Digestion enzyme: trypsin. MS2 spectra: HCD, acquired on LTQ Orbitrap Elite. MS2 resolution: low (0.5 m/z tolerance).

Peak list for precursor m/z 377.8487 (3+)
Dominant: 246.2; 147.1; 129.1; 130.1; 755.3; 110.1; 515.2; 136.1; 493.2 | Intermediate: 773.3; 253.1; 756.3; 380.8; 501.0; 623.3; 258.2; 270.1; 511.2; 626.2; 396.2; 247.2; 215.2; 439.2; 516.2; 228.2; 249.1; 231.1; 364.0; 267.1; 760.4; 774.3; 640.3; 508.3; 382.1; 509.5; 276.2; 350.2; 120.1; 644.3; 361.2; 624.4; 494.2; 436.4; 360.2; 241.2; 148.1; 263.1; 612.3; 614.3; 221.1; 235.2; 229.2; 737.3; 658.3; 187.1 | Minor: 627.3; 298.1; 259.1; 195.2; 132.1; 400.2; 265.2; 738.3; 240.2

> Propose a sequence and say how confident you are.
  IEEHDFDVK (0.99)

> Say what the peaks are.
Imm-H = 110.1 | Imm-F = 120.1 | y1-H2O+ = 129.1 | y1+ = 147.1 | a2+ = 215.2 | y2-H2O+ = 228.2 | y2+ = 246.2 | y3+ = 361.2 | y6++ = 380.8 | b8++ = 493.2 | y4+ = 508.3 | y5+ = 623.3 | y6+ = 760.4